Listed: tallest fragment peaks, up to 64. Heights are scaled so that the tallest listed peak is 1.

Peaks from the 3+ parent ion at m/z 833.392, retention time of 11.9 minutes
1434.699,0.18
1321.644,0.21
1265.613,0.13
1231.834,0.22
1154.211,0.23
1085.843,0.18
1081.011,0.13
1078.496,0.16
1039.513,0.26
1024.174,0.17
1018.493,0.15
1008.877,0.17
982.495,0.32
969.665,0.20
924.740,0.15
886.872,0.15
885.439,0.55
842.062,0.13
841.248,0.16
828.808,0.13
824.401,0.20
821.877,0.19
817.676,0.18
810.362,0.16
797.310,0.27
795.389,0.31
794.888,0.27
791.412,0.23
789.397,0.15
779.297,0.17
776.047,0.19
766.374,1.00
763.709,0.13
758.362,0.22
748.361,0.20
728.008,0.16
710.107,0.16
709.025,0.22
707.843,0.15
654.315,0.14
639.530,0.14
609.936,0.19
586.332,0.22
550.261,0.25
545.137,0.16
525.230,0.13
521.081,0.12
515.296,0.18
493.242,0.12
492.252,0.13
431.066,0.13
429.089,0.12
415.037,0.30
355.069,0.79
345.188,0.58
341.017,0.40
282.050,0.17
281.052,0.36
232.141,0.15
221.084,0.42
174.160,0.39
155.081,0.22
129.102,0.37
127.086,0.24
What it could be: {"GEAGDYGFIGPP(+15.99)GPQGPP(+15.99)GEAGLP(+15.99)GR": 0.40, "something else": 0.60}
Peak identities:
232.14	y2+
345.19	y3+
515.30	y5+
586.33	y6+
885.44	y9+
982.50	y10+
1039.51	y11+
1321.64	y14+
1434.70	y15+
766.37	y16++
794.89	y17++
797.31	b8+
779.30	b8-H2O+
493.24	internal PP(+15.99)GPQ
525.23	internal PP(+15.99)GEAG
550.26	internal PP(+15.99)GPQG
795.39	y17++ M+1

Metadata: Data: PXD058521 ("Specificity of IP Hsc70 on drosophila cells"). The sample comes from Drosophila melanogaster. The study checks the specificity of a polyclonal anti-Hsc70-4 antibody in Drosophila S2 cells. Proteins were immunoprecipitated with anti-Hsc70-4 or a control IgG from S2naive cells, which do not take up dsRNA, and from S2Xpress cells, which were adapted to protein-free medium and do take it up. Co-precipitated proteins were identified by LC-MS/MS. Experimental condition: material: cells. Protease used: trypsin. Acquisition details: instrument Q Exactive HF, fragmentation HCD.